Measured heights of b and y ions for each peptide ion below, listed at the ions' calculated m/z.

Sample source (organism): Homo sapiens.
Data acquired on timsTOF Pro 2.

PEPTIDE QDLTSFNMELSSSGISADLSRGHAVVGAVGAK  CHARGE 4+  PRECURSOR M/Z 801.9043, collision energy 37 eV
    peak 244.093 / 236 b2
    peak 357.177 / 510 b3
    peak 545.257 / 188 b5
    peak 601.367 / 457 y7
    peak 661.389 / 438 y14^2
    peak 692.325 / 370 b6
    peak 754.421 / 606 y16^2
    peak 771.472 / 490 y9
    peak 797.937 / 572 y17^2
    peak 806.368 / 298 b7
    peak 854.479 / 529 y18^2
    peak 882.989 / 1000 y19^2
    peak 926.505 / 433 y20^2
    peak 937.408 / 284 b8
    peak 970.021 / 553 y21^2
    peak 1013.537 / 659 y22^2
    peak 1066.451 / 620 b9
    peak 1070.079 / 154 y23^2
    peak 1134.601 / 461 y24^2
    peak 1266.567 / 48 b11

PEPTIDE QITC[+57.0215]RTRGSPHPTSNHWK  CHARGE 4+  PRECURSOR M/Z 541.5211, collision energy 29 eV
    peak 435.217 / 690 y7^2
    peak 470.251 / 476 y3
    peak 530.769 / 786 b9^2
    peak 584.294 / 449 y4
    peak 647.825 / 909 b11^2
    peak 671.326 / 594 y5
    peak 772.374 / 449 y6
    peak 790.392 / 374 b14^2
    peak 847.413 / 1000 b15^2
    peak 869.426 / 332 y7
    peak 915.942 / 652 b16^2

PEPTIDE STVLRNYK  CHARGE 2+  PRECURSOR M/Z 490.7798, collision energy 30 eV
    peak 424.219 / 464 y3
    peak 557.341 / 495 b5
    peak 580.320 / 328 y4
    peak 671.383 / 531 b6
    peak 693.404 / 1000 y5
    peak 792.473 / 438 y6
    peak 834.447 / 568 b7

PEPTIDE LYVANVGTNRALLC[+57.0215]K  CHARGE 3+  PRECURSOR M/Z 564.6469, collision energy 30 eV
    peak 277.155 / 829 b2
    peak 307.143 / 502 y2
    peak 420.228 / 50 y3
    peak 488.274 / 360 y8^2
    peak 516.785 / 423 y9^2
    peak 533.312 / 205 y4
    peak 561.303 / 372 b5
    peak 566.319 / 598 y10^2
    peak 623.340 / 640 y11^2
    peak 658.859 / 473 y12^2
    peak 660.372 / 477 b6
    peak 693.399 / 352 b13^2
    peak 708.393 / 1000 y13^2
    peak 760.450 / 201 y6
    peak 789.925 / 586 y14^2
    peak 1032.562 / 435 y9
    peak 1131.630 / 38 y10

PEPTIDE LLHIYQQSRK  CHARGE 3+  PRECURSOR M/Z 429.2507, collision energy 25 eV
    peak 364.234 / 1000 b3
    peak 390.246 / 787 y3
    peak 477.318 / 683 b4
    peak 518.305 / 726 y4
    peak 530.288 / 640 y8^2
    peak 586.830 / 939 y9^2
    peak 646.363 / 835 y5
    peak 768.440 / 530 b6
    peak 809.426 / 799 y6
    peak 896.499 / 555 b7
    peak 922.510 / 415 y7

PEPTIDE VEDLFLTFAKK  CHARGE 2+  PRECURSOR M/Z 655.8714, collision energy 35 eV
    peak 344.145 / 1000 b3
    peak 457.229 / 561 b4
    peak 493.313 / 545 y4
    peak 594.361 / 758 y5
    peak 604.298 / 424 b5
    peak 707.445 / 780 y6
    peak 854.513 / 833 y7
    peak 965.498 / 348 b8
    peak 967.598 / 136 y8
    peak 1036.535 / 409 b9
    peak 1082.625 / 227 y9
    peak 1211.667 / 568 y10

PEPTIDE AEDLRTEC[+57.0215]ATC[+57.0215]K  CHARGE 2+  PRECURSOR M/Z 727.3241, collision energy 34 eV
    peak 408.191 / 621 y3
    peak 639.259 / 598 y5
    peak 815.389 / 253 b7
    peak 1025.450 / 759 y8
    peak 1046.457 / 1000 b9
    peak 1147.505 / 724 b10

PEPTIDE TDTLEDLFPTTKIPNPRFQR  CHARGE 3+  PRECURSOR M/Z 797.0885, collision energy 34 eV
    peak 318.130 / 383 b3
    peak 352.204 / 687 y5^2
    peak 431.214 / 403 b4
    peak 457.751 / 602 y7^2
    peak 560.256 / 303 b5
    peak 578.341 / 453 y9^2
    peak 675.283 / 333 b6
    peak 727.915 / 1000 y12^2
    peak 788.367 / 393 b7
    peak 801.449 / 134 y13^2
    peak 857.991 / 418 y14^2
    peak 915.505 / 746 y15^2
    peak 935.436 / 378 b8
    peak 980.026 / 413 y16^2
    peak 1036.568 / 383 y17^2

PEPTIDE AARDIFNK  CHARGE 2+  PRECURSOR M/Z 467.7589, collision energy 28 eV
    peak 261.156 / 252 y2
    peak 299.183 / 485 b3
    peak 414.210 / 382 b4
    peak 521.308 / 343 y4
    peak 527.294 / 929 b5
    peak 674.362 / 1000 b6
    peak 788.405 / 385 b7
    peak 792.436 / 178 y6
    peak 863.473 / 417 y7

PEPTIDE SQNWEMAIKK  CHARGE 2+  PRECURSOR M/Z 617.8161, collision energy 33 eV
    peak 216.098 / 690 b2
    peak 275.208 / 404 y2
    peak 330.141 / 614 b3
    peak 388.292 / 684 y3
    peak 459.329 / 468 y4
    peak 516.220 / 433 b4
    peak 590.369 / 427 y5
    peak 645.263 / 631 b5
    peak 719.412 / 655 y6
    peak 776.303 / 275 b6
    peak 847.340 / 573 b7
    peak 905.491 / 842 y7
    peak 960.424 / 474 b8
    peak 1019.534 / 1000 y8

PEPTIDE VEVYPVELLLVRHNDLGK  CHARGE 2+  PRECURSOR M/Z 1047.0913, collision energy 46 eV
    peak 229.118 / 809 b2
    peak 317.218 / 200 y3
    peak 328.187 / 1000 b3
    peak 491.250 / 627 b4
    peak 546.288 / 773 y5
    peak 683.347 / 891 y6
    peak 687.371 / 709 b6
    peak 816.414 / 409 b7
    peak 839.448 / 691 y7
    peak 938.517 / 673 y8
    peak 1042.582 / 845 b9
    peak 1051.601 / 191 y9
    peak 1254.734 / 909 b11
    peak 1277.769 / 527 y11
    peak 1505.880 / 754 y13
    peak 1602.933 / 618 y14

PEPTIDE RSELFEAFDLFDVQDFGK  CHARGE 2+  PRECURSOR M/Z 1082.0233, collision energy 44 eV
    peak 351.203 / 766 y3
    peak 466.230 / 664 y4
    peak 633.336 / 851 b5
    peak 762.378 / 523 b6
    peak 808.384 / 495 y7
    peak 833.415 / 757 b7
    peak 980.484 / 636 b8
    peak 1068.536 / 851 y9
    peak 1095.510 / 701 b9
    peak 1208.595 / 514 b10
    peak 1330.631 / 439 y11
    peak 1355.663 / 533 b11
    peak 1401.668 / 1000 y12
    peak 1470.690 / 467 b12

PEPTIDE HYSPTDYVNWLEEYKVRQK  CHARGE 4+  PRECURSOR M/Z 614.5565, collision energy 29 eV
    peak 301.130 / 356 b2
    peak 388.162 / 486 b3
    peak 411.253 / 495 y6^2
    peak 431.272 / 343 y3
    peak 432.680 / 602 b7^2
    peak 475.775 / 528 y7^2
    peak 482.214 / 491 b8^2
    peak 530.341 / 639 y4
    peak 540.296 / 458 y8^2
    peak 586.262 / 403 b5
    peak 596.838 / 556 y9^2
    peak 658.436 / 417 y5
    peak 689.878 / 1000 y10^2
    peak 701.289 / 871 b6
    peak 746.899 / 1000 y11^2
    peak 796.433 / 440 y12^2
    peak 821.499 / 241 y6
    peak 864.352 / 468 b7
    peak 877.965 / 514 y13^2
    peak 935.478 / 347 y14^2
    peak 950.542 / 403 y7
    peak 963.421 / 366 b8
    peak 963.439 / 167 b15^2
    peak 1077.464 / 185 b9
    peak 1079.584 / 398 y8
    peak 1192.668 / 366 y9
    peak 1263.543 / 255 b10

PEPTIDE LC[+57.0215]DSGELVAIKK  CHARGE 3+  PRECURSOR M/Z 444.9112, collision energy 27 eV
    peak 274.122 / 529 b2
    peak 275.208 / 599 y2
    peak 388.292 / 779 y3
    peak 389.149 / 390 b3
    peak 459.329 / 796 y4
    peak 476.181 / 424 b4
    peak 530.306 / 704 y10^2
    peak 533.202 / 587 b5
    peak 558.397 / 1000 y5
    peak 610.321 / 134 y11^2
    peak 662.245 / 465 b6
    peak 671.481 / 424 y6
    peak 775.329 / 163 b7
    peak 800.524 / 570 y7
    peak 857.545 / 593 y8
    peak 874.398 / 640 b8
    peak 944.578 / 302 y9
    peak 1058.519 / 291 b10
    peak 1059.604 / 169 y10